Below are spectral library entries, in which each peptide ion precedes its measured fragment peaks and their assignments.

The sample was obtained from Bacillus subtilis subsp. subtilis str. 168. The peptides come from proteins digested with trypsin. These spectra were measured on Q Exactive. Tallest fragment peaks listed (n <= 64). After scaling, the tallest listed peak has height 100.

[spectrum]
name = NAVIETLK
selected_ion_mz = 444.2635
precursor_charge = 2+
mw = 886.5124
m/z	rel_int	Annotation
783.46	12.2
773.47	5.2	y7
702.44	41.6	y6
673.39	14.9
603.37	72.0	y5
585.36	4.1	y5-H2O
560.30	6.5
538.33	2.6
490.29	31.5	y4
472.28	10.2	y4-H2O
454.27	2.0
439.26	2.4
427.24	3.5
425.24	7.7
374.24	4.4
361.24	26.6	y3
359.03	59.2
344.18	11.7	internal IET
342.20	3.6	internal VIE
341.02	5.7
326.17	10.4	internal IET-H2O
294.18	11.1
288.20	6.3
285.16	24.5	b3
268.13	7.5	b3-NH3
260.20	19.3	y2
251.10	10.3
243.13	9.2	internal IE
242.18	3.4	y2-H2O
240.14	7.1
231.10	2.6	internal ET
228.13	1.9
226.12	14.7
225.04	4.1
223.11	19.5
215.14	12.5	internal TL
213.16	7.6	internal VI
213.09	5.3	internal ET-H2O
211.45	7.6
187.14	45.8	internal TL-CO
186.09	50.6	b2
185.16	11.5	internal VI-CO
185.13	2.7
183.11	2.2
175.12	2.3
171.11	4.7	internal AV
169.06	4.2	b2-NH3
167.06	13.8
158.09	100.0	a2
157.13	4.0
149.04	7.7
147.11	31.8	y1
143.12	11.7	internal AV-CO
141.07	34.3
140.08	2.2
136.08	1.9
130.09	16.4	y1-NH3
129.10	27.4	y1-H2O
124.04	3.4
120.08	6.4
115.05	5.9
113.07	15.6
110.07	2.8
101.07	4.2
Posterior probability: 99%

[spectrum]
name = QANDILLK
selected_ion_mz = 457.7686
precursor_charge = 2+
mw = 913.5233
m/z	rel_int	Annotation
896.52	27.2
786.47	7.2	y7
776.37	2.7
750.41	4.4	b7-H2O
715.44	17.9	y6
698.41	2.0	y6-NH3
665.32	4.1
637.33	32.2	b6-H2O
601.39	8.6	y5
552.24	4.0
525.24	10.7
524.25	32.4	b5-H2O
508.21	4.9
497.24	7.6
486.37	15.7	y4
480.21	14.0
462.20	8.2
437.21	2.4
412.15	37.2	b4-NH3
411.16	28.0	b4-H2O
395.12	5.2
394.14	1.7
384.15	3.0
383.27	1.7
373.28	34.2	y3
366.14	4.9
348.13	2.2
343.16	12.6	internal NDI
342.20	3.5	internal DIL
334.99	2.2
322.19	15.7
297.12	13.2	b3-NH3
296.14	2.0	b3-H2O
276.95	3.6
260.20	58.8	y2
245.99	2.3
242.19	6.6	y2-H2O
231.97	4.4
230.08	6.7	internal ND
229.12	2.6	internal DI
228.03	8.1
227.18	5.8	internal IL
226.04	2.3
221.10	2.2
200.10	5.8	b2
199.18	6.2	internal IL-CO
197.13	2.9
186.09	2.5	internal AN
183.08	19.2	b2-NH3
182.09	10.7	b2-H2O
172.11	14.7	a2
169.13	2.6
157.13	4.4
157.10	2.6
155.08	51.7
154.10	9.7
147.11	100.0	y1
136.08	3.2
130.09	56.3	y1-NH3
129.10	53.6	y1-H2O
127.09	3.3
120.08	1.8
110.06	3.7
101.07	8.2	a1
Posterior probability: 99%

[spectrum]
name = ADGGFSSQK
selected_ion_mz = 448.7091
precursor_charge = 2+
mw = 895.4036
m/z	rel_int	Annotation
825.38	6.1	y8
807.37	2.3	y8-H2O
733.35	1.0
710.35	20.5	y7
692.34	1.5	y7-H2O
653.33	3.6	y6
596.30	5.0	y5
430.23	11.2
418.18	1.0
412.21	1.8
402.18	1.3
385.15	1.2
362.20	7.0	y3
362.03	4.8
361.03	2.7
349.17	14.5
331.16	2.1
304.13	1.2
302.13	3.3
283.10	2.8	b4-H2O
275.17	3.2	y2
258.14	3.2	y2-NH3
257.16	2.8	y2-H2O
255.11	3.3
244.09	1.8	b3
234.14	100.0
230.08	2.0	internal DGG
227.11	1.4
217.12	2.1
216.13	14.0
216.10	1.2	a3
215.10	8.9
210.61	2.3
205.10	1.2
199.11	1.7
198.12	2.9
187.11	2.2
187.07	17.5	b2
184.07	1.3
177.10	1.1
173.06	1.9
169.10	1.4
167.06	1.1
167.03	2.0
159.08	18.0	a2
149.02	12.8
147.11	22.5	y1
141.07	29.9
136.08	5.7
130.09	8.8	y1-NH3
129.10	26.0	y1-H2O
120.08	14.1	immonium F
115.09	3.7
101.11	1.5	immonium K
101.07	2.0	immonium Q
Posterior probability: 99%